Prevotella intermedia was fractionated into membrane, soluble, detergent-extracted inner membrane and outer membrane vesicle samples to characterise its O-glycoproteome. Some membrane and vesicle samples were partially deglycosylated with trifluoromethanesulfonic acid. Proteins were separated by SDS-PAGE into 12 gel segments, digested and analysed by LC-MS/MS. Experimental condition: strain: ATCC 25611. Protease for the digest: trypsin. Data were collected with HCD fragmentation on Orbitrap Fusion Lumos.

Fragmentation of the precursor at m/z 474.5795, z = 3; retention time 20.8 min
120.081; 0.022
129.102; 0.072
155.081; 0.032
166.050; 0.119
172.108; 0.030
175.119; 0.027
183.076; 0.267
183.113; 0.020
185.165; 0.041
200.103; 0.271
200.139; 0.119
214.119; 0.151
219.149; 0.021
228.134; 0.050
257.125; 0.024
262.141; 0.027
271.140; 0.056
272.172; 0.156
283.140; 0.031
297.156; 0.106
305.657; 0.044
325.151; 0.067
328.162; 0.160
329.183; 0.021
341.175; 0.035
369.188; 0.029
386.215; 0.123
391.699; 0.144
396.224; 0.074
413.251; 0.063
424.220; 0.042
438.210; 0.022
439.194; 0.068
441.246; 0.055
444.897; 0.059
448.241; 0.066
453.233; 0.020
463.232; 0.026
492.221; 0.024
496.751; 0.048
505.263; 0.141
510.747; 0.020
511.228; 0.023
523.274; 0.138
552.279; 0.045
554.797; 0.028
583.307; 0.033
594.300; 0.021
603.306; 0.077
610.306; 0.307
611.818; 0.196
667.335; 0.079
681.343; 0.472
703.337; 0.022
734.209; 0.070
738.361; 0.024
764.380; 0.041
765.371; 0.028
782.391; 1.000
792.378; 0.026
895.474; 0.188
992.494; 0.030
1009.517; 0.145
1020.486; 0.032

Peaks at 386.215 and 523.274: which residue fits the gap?
Spacing 137.059 -> histidine (H), residue mass 137.059.

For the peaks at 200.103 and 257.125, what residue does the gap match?
A difference of 57.022 is observed; it matches glycine (G), residue mass 57.021.

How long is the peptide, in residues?
14 residues in total.

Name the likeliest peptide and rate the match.
AQGGVNITASHNPR
Probability correct: 0.99

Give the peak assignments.
172.108 (a2) | 175.119 (y1) | 183.076 (b2-17) | 200.103 (b2) | 200.139 (int. NI-28) | 214.119 (int. VN) | 228.134 (int. NI) | 257.125 (b3) | 262.141 (y4^2) | 271.140 (int. GVN) | 272.172 (y2) | 305.657 (y5^2) | 328.162 (int. GGVN) | 329.183 (int. NIT) | 341.175 (y6^2) | 369.188 (y3-17) | 386.215 (y3) | 391.699 (y7^2) | 448.241 (y8^2) | 496.751 (y9-17^2) | 505.263 (y9^2) | 523.274 (y4) | 554.797 (y10^2) | 583.307 (y11^2) | 603.306 (y12-17^2) | 610.306 (y5) | 611.818 (y12^2) | 667.335 (y13-17^2) | 681.343 (y6) | 764.380 (y7-18) | 765.371 (y7-17) | 782.391 (y7) | 895.474 (y8) | 992.494 (y9-17) | 1009.517 (y9)

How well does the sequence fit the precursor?
The error is -0.3 ppm, given a calculated m/z of 474.5797.

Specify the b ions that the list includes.
b2 and b3.

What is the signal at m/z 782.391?
m/z 782.391, ion y7, the last 7 residues (TASHNPR), charge 1+.

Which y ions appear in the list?
y1, y2, y3, y4, y5, y6, y7, y8, y9, y10, y11 and y12.